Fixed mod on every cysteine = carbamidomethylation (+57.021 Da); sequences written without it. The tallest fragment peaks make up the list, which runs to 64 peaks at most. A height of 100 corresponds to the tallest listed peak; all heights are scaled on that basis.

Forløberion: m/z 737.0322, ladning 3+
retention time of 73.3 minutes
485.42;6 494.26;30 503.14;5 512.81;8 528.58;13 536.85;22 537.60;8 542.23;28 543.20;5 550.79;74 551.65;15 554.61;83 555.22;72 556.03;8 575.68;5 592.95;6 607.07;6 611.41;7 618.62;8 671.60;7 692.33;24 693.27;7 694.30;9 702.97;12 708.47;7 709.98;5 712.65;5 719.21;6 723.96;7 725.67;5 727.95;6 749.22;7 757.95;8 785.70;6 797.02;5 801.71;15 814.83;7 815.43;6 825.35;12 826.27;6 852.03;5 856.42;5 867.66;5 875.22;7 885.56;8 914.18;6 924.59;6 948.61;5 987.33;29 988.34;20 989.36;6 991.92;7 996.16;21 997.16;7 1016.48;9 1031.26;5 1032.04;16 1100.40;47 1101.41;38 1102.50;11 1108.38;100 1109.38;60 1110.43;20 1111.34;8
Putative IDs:
1. NIIHTYNMLPDAMSFELAK via the M+1 peak | 90%
Mods: none; Chemical formula: C99H154N24O29S2; Monoisotopic mass: 2207.0755 Da; Explained intensity: 59%; Measured neutral mass: 2208.075 Da (M+1 peak); Order not fixed by the main ion series: N1-T5, Y6-N7, P10-A12, F15-L17, A18-K19
Ions assigned:
- 694.30: y6
- 825.35: y7
- 1108.38: y10
- 554.61: y10^2+
- 815.43: y14^2+
- 856.42: b7
- 987.33: b8
- 494.26: b8^2+
- 1100.40: b9
- 550.79: b9^2+
- 692.33: b12^2+
- 801.71: b14^2+
- 996.16: b17^2+
- 542.23: b9-NH3^2+ or b9-H2O^2+
- 826.27: y7 isotope
- 988.34: b8 isotope
- 1101.41: b9 isotope
- 1109.38: y10 isotope

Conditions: Digestion of the proteins employed trypsin. Method used for fragmentation: CID. Fragment masses are of low resolution, good to about 0.5 m/z.